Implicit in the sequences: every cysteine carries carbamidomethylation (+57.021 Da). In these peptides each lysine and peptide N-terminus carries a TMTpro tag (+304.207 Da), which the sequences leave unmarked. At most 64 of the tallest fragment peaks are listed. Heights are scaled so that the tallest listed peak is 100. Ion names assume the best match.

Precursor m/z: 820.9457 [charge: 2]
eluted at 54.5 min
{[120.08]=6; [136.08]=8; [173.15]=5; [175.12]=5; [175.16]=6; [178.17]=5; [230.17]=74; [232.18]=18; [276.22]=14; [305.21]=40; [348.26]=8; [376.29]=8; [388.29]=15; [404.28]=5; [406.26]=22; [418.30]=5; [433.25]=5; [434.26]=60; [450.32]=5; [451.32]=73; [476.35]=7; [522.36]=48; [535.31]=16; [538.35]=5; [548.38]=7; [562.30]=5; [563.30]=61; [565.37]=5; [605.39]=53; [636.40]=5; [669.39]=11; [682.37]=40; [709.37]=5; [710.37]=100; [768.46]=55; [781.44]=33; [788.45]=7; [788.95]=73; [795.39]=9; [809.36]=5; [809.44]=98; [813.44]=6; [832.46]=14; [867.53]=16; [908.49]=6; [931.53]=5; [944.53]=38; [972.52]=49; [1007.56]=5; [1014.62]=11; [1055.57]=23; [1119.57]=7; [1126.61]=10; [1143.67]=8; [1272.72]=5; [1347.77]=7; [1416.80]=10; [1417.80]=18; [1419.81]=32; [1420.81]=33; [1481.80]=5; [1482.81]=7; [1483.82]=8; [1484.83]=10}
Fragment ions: 710.37 -> b3 | 809.44 -> b4 | 788.95 -> parent-64^2 | 451.32 -> y1 | 563.30 -> b2 | 434.26 -> b1 | 768.46 -> y4-64 | 605.39 -> y3-64 | 522.36 -> y2 | 305.21 -> intact tag | 682.37 -> a3 | 781.44 -> a4 | 406.26 -> a1 | 867.53 -> y5-64 | 535.31 -> a2 | 832.46 -> y4 | 669.39 -> y3 | 136.08 -> Imm-Y | 120.08 -> Imm-F | 931.53 -> y5
Sequence: EEFVYM(+15.99)AK
Posterior probability: 99%
Theoretical neutral mass: 1639.8777 Da
Error: -0.5 ppm
Observed mass: 1639.877 Da
Residues the ladder does not order: none

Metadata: The sample was taken from Arabidopsis thaliana. Conditions of this sample: material: seedlings; medium: MS solid medium. Protease used: trypsin. Instrument used: Q Exactive HF. Fragmentation used: HCD.